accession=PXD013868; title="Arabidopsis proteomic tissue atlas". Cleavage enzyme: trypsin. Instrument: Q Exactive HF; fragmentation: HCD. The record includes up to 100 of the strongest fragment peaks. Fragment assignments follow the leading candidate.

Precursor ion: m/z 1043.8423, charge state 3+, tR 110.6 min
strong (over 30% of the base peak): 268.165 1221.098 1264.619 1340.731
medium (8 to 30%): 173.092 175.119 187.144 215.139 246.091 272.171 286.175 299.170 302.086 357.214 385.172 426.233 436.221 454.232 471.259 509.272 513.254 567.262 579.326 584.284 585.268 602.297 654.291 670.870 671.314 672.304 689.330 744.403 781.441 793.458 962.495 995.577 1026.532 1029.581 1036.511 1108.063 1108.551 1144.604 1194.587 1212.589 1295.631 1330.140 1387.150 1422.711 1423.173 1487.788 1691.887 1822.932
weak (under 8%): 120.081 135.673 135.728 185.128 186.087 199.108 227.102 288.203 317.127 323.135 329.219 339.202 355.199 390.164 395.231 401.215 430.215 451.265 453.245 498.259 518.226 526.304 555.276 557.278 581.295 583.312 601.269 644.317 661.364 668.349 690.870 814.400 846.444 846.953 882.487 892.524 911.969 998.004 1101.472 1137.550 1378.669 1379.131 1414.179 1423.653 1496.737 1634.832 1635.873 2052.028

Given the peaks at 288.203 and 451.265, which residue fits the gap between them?
The gap is 163.062, which matches tyrosine (Y), residue mass 163.063.

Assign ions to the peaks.
y1+ at 175.119, y2+ at 288.203, y3+ at 451.265, y4+ at 579.326, y6+ at 793.458, y7+ at 892.524, y8+ at 1029.581, y9+ at 1144.604, y11+ at 1340.731, y11++ at 670.870, y12+ at 1487.788, y12++ at 744.403, y14+ at 1691.887, y14++ at 846.444, y15+ at 1822.932, y15++ at 911.969, y16++ at 962.495, y17++ at 998.004, y18+ at 2052.028, y18++ at 1026.532, y19++ at 1108.063, y21++ at 1221.098, y22++ at 1264.619, y23++ at 1330.140, y24++ at 1387.150, b2+ at 173.092, b3+ at 286.175, b4+ at 357.214, b5+ at 471.259, b6+ at 602.297, b7+ at 689.330, y21-NH3++ at 1212.589, y25-NH3++ at 1414.179, b3-H2O+ at 268.165, b4-H2O+ at 339.202, b5-H2O+ at 453.245, b5-NH3+ at 454.232, b6-H2O+ at 584.284, b6-NH3+ at 585.268, b7-H2O+ at 671.314, b7-NH3+ at 672.304, a4+ at 329.219, internal IA at 185.128, internal AN at 186.087, internal TI-CO at 187.144, internal PE-CO at 199.108, internal TI at 215.139, internal PE at 227.102, internal NM at 246.091, internal IAN at 299.170, internal ANM at 317.127, internal PEY at 390.164, internal IANM at 430.215, internal PEYGA at 518.226, imm(F) at 120.081, y14++ isotope at 846.953

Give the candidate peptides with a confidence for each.
ATIANMSPEYGATMGFFPVDHVTLQYLR
Estimated probability: 0.99